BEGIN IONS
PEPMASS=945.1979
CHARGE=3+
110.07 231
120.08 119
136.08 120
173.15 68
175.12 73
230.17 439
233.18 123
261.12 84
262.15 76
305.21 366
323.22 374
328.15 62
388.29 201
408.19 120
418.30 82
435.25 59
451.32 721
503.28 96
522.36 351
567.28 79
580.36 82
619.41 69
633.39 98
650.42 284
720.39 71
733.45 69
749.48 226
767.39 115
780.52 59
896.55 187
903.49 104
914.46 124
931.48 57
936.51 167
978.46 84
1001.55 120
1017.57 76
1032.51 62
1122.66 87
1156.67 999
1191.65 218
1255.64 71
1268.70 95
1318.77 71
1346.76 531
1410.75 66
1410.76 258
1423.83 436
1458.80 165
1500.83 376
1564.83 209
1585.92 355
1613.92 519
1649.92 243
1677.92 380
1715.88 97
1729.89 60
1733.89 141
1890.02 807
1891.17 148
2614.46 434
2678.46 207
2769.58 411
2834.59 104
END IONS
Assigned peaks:
451.32 → y1
522.36 → y2
650.42 → y3
749.48 → y4
896.55 → y5
1156.67 → y7
1423.83 → y10
567.28 → b2
978.46 → b5
1410.76 → b6
1564.83 → b8
1677.92 → b9
633.39 → y3-NH3
503.28 → b2-CH4SO
767.39 → b4-CH4SO
914.46 → b5-CH4SO
1346.76 → b6-CH4SO
1500.83 → b8-CH4SO
1613.92 → b9-CH4SO
1649.92 → a9
408.19 → PYF internal
120.08 → imm. F
136.08 → imm. Y
305.21 → intact tag
Interpretation: [+304.2071]-M[+15.9949]DTYFK[+304.2071]PGIPYFVQAK[+304.2071] (very high)
Modified residues: a TMTpro tag on the N-terminus, oxidation on M1, a TMTpro tag on K6 and a TMTpro tag on K16; Molecular formula: C116[13C]21H208N22[15N]6O33S; Calculated monoisotopic mass: 2832.5706 Da; Share of listed intensity explained: 53%; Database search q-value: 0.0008; Protein match: Alpha-2-macroglobulin-like (LOC103049361, A0A9F5IN91); Protein's organism: Python bivittatus

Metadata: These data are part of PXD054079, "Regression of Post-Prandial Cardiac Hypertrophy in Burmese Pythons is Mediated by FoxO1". Origin (species): Python bivittatus. Experimental condition: material: heart ventricle tissue; mixed: pooled feeding timepoints (TMT multiplex). The proteins had been digested by trypsin. Spectrometer: Q Exactive HF-X. Fragment peaks have been charge-reduced to 1+ wherever their charge could be determined.